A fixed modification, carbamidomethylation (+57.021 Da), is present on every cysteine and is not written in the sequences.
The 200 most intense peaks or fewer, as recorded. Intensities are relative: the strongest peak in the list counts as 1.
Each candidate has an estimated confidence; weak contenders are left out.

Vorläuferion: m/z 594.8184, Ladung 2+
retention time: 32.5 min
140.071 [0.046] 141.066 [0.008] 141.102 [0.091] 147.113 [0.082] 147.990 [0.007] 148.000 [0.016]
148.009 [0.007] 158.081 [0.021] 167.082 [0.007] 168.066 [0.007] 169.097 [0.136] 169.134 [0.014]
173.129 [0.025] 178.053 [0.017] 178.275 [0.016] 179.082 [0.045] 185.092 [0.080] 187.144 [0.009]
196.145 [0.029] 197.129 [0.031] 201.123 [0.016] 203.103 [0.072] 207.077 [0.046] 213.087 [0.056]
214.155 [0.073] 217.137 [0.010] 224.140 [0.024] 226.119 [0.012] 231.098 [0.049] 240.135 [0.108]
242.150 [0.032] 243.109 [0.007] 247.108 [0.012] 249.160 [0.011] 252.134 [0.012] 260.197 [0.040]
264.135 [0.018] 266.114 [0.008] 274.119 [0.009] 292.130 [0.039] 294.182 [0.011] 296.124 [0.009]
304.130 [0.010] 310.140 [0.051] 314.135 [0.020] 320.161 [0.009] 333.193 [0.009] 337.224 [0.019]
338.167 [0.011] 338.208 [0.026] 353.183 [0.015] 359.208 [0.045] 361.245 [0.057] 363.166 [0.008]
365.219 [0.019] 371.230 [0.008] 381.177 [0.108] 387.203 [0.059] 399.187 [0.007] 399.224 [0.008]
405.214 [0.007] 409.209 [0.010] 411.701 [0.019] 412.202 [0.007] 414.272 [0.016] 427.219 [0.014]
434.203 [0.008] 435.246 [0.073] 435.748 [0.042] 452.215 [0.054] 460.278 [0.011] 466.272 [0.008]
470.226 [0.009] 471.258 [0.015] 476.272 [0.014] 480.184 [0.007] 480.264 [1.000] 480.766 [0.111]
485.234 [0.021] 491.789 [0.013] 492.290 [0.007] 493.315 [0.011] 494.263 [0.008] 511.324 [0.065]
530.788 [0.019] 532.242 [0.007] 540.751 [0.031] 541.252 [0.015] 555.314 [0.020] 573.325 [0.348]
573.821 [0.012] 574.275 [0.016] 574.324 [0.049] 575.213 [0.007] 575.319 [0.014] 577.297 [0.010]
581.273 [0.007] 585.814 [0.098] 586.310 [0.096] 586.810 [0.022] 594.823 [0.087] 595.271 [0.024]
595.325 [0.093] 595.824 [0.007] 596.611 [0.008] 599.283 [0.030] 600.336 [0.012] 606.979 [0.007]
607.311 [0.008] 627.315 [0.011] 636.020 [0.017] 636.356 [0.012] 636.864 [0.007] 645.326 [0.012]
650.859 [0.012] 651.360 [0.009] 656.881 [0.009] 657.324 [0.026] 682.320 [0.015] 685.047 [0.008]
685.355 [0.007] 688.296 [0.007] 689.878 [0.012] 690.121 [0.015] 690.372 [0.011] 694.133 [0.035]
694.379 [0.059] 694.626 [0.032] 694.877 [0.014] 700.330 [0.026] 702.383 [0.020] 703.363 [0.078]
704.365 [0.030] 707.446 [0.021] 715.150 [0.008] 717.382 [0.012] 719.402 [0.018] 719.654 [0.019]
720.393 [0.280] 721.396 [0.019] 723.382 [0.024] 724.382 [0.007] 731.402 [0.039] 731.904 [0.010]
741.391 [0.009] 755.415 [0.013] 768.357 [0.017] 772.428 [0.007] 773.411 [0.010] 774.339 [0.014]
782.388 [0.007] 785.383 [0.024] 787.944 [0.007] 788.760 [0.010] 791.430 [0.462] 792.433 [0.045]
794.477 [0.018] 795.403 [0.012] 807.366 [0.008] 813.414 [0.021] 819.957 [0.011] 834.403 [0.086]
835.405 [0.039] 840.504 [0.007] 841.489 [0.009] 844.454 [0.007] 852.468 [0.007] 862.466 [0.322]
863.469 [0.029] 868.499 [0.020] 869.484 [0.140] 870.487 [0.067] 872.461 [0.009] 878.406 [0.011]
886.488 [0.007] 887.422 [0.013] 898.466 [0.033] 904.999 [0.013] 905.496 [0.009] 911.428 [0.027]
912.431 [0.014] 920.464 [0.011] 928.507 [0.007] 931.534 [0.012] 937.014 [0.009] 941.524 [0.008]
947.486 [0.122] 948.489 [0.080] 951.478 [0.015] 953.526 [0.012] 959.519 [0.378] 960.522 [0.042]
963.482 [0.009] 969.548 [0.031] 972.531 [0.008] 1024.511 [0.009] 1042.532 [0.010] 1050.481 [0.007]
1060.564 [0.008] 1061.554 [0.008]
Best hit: QILMENAELK
P(correct): 0.90
Theoretical neutral mass: 1187.6220 Da; Backbone bonds with an ion: 7 of 9; Order taken from the database: E5-N6, A7-E8
Peak annotations: y1 = 147.113; a2 = 214.155; b2-H2O = 224.140; b2 = 242.150; y2 = 260.197; b3-H2O = 337.224; b3-NH3 = 338.208; y3-H2O = 371.230; y4 = 460.278; y9^2 = 530.788; precursor-H2O^2 = 585.814; precursor-H2O^2 iso1 = 586.310; precursor-H2O^2 iso2 = 586.810; y6-H2O = 685.355; y6 = 703.363; y6 iso1 = 704.365; b7-H2O = 782.388; y7 = 834.403; y7 iso1 = 835.405; b8-H2O = 911.428; b8-H2O iso1 = 912.431; y8 = 947.486; y8 iso1 = 948.489; b9-H2O = 1024.511; b9 = 1042.532; y9 = 1060.564

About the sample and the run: The study's record names Homo sapiens and Mus musculus. Sample details: genotype: JMJD5 wild type. Enzyme used for proteolysis: trypsin. Precursors were fragmented using HCD; instrument: Orbitrap Fusion Lumos.